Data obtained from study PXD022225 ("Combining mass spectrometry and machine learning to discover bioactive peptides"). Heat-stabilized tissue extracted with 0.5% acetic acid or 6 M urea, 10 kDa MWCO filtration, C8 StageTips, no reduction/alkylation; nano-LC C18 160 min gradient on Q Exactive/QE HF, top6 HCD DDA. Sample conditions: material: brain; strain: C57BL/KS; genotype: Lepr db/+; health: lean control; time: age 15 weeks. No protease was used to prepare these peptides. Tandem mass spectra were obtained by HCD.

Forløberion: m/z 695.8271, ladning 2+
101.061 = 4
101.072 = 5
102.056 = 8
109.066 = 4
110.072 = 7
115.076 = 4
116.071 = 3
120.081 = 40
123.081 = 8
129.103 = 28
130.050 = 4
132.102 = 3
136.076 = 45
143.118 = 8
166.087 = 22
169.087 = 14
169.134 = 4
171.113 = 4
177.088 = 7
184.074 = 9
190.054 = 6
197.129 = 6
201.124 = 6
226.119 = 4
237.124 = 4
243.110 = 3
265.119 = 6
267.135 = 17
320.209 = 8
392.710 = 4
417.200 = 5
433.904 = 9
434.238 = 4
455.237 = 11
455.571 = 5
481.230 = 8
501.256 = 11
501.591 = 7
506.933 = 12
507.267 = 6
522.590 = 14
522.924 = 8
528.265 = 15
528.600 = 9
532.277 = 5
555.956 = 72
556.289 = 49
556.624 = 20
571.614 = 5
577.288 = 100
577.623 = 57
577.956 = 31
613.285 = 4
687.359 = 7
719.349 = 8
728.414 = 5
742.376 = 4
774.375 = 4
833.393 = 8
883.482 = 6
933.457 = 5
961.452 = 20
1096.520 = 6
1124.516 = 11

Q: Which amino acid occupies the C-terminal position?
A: Phenylalanine, symbol F.

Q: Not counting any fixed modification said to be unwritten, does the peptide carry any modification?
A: No, none.

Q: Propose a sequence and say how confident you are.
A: {"RGDLGGYNQYTF": "high"}

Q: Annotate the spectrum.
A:
- 101.07: Imm-Q
- 120.08: Imm-F
- 136.08: Imm-Y
- 166.09: y1
- 267.14: y2
- 417.20: b8(2+)
- 481.23: b9(2+)
- 556.29: b6
- 613.29: b11(2+)
- 719.35: b7
- 833.39: b8
- 933.46: a9
- 961.45: b9
- 1096.52: a10
- 1124.52: b10

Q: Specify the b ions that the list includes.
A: b6, b7, b8, b9, b10 and b11.